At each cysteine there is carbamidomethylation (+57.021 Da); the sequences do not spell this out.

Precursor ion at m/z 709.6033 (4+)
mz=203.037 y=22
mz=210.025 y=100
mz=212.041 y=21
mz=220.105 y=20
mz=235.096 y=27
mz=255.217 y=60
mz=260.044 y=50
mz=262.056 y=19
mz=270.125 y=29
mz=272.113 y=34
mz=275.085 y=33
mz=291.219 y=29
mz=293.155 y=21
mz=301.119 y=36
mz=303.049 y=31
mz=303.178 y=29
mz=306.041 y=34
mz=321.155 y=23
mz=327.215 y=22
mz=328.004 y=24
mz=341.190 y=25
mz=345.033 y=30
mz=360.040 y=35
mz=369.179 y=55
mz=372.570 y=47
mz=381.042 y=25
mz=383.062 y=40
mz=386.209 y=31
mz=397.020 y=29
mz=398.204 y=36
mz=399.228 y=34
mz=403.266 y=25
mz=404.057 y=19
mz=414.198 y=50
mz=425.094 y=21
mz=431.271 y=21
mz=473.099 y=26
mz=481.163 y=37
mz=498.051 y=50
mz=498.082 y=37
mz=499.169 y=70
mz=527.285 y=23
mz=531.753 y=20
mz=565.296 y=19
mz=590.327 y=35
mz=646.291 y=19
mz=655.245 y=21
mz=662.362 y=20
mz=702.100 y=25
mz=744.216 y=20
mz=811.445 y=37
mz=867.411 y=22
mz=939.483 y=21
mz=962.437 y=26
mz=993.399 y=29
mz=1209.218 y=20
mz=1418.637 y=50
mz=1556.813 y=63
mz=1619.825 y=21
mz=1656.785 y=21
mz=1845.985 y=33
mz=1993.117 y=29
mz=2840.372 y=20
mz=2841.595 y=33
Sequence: AGGDLIPWLISQQFQDEEFASLSGAR 60%
Peak labels: b4 at 301.119 | y3 at 303.178 | b5 at 414.198 | b6 at 527.285 | y6 at 590.327 | y12-H2O++ at 646.291

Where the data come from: Sample from Saccharomyces cerevisiae. Conditions of this sample: material: cells; treatment: GFP-Trap pull-down of NS-mtGFP; medium: SLac-Ura with 0.5% galactose; time: 20 h growth; extract: on-bead tryptic digest. The protease used was trypsin. Instrument of acquisition: impact II. Where isotope peaks gave a fragment's charge, it was converted to its singly charged m/z.